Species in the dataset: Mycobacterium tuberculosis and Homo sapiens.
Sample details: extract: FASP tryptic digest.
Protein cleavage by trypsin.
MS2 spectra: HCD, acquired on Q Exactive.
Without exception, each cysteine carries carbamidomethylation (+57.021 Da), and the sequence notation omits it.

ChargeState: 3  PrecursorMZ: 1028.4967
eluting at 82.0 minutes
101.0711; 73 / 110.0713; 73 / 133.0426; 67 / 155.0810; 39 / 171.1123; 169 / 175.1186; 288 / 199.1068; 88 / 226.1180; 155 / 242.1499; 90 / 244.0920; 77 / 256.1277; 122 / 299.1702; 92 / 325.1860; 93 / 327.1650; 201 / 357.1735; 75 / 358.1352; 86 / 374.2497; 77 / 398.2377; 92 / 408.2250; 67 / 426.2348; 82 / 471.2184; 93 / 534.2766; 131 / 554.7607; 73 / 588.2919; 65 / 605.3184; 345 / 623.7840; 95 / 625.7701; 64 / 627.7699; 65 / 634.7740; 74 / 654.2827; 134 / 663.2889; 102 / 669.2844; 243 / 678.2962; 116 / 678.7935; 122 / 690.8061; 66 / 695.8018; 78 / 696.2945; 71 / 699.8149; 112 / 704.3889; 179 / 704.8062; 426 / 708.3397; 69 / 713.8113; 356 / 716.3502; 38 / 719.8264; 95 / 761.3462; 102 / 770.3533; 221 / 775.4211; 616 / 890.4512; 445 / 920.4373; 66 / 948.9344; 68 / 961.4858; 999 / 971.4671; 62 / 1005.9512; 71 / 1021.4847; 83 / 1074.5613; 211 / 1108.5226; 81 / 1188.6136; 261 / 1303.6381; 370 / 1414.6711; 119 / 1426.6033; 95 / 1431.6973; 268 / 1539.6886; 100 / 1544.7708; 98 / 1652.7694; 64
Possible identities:
* TPGAVNACHLSCSALLQDNIADAVACAKR (99%)
PTMs: only the fixed ones
Molecular formula: C126H211N41O43S3
Calculated monoisotopic mass: 3082.4747 Da
Precursor error: -2.1 ppm
Intensity explained: 88%
Cleavages seen: 22 of 28
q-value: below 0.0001
Protein: Lysozyme C (LYZ, P61626)
Protein positions: 88-116
Taxon: Homo sapiens
Stretches of unproven order: T1-P2, N6-L10, A27-K28
Peaks accounted for:
m/z 101.0711: Q immonium
m/z 110.0713: H immonium
m/z 133.0426: C(cam) immonium
m/z 155.0810: int(PG)
m/z 171.1123: a2
m/z 175.1186: y1
m/z 199.1068: b2
m/z 226.1180: int(PGA)
m/z 242.1499: int(LQ)
m/z 244.0920: int(QD)
m/z 256.1277: b3
m/z 299.1702: a4
m/z 325.1860: int(PGAV)
m/z 327.1650: b4
m/z 357.1735: int(LQD)
m/z 358.1352: int(QDN)
m/z 374.2497: y3
m/z 398.2377: a5
m/z 408.2250: b5-18
m/z 426.2348: b5
m/z 471.2184: int(LQDN)
m/z 534.2766: y4
m/z 554.7607: b11^2
m/z 588.2919: y5-17
m/z 605.3184: y5
m/z 625.7701: b12-18^2
m/z 634.7740: b12^2
m/z 669.2844: b13-18^2
m/z 678.2962: b13^2
m/z 678.7935: b13^2 iso1
m/z 704.3889: y6
m/z 704.8062: b14-18^2
m/z 713.8113: b14^2
m/z 716.3502: y13^2
m/z 761.3462: b15-18^2
m/z 770.3533: b15^2
m/z 775.4211: y7
m/z 890.4512: y8
m/z 961.4858: y9
m/z 1021.4847: b10
m/z 1074.5613: y10
m/z 1108.5226: b11
m/z 1188.6136: y11
m/z 1303.6381: y12
m/z 1414.6711: y26^2
m/z 1426.6033: b14
m/z 1431.6973: y13
m/z 1539.6886: b15
m/z 1544.7708: y14
m/z 1652.7694: b16